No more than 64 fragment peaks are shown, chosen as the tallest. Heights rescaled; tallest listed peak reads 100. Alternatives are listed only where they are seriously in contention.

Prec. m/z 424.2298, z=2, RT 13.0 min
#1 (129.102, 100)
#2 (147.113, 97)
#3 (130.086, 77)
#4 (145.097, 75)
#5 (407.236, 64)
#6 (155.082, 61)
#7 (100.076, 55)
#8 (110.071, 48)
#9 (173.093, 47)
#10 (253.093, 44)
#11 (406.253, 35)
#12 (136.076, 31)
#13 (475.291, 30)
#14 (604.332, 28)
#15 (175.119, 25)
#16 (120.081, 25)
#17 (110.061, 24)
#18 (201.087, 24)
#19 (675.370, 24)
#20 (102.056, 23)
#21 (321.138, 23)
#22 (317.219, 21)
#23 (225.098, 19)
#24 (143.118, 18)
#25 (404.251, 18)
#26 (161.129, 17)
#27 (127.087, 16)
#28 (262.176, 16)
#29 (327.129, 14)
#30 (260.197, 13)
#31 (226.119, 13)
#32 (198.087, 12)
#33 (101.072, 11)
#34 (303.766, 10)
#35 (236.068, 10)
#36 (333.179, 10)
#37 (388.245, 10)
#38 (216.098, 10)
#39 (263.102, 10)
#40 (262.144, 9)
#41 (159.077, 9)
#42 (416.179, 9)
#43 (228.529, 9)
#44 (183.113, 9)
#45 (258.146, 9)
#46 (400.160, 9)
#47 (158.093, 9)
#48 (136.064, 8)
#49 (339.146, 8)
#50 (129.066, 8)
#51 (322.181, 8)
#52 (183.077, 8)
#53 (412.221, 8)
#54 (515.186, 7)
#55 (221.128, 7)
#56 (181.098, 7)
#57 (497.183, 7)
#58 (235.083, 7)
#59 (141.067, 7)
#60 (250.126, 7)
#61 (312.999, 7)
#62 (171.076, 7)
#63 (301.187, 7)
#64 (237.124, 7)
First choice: ATAEASGIK - 0.99
Modifications: none
Elemental formula: C35H62N10O14
Theoretical neutral mass: 846.4447 Da
Error: +0.4 ppm
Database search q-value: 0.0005
Measured neutral mass: 846.445 Da
Ion assignments: E immonium = 102.056, y1-H2O = 129.102, y1-NH3 = 130.086, a2 = 145.097, y1 = 147.113, b2-H2O = 155.082, b2 = 173.093, internal-ASG-H2O = 198.087, internal-ASG = 216.098, b3-H2O = 226.119, internal-SGI = 258.146, y2 = 260.197, y3 = 317.219, y4 = 404.251, y5 = 475.291, y6 = 604.332, y7 = 675.370

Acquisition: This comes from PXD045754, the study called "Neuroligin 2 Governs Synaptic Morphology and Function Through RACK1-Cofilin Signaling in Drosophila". Origin (species): Drosophila melanogaster. Conditions of this sample: extract: affinity pull-down. Protease for the digest: trypsin. The measurements used Q Exactive as the mass spectrometer and HCD for fragmentation.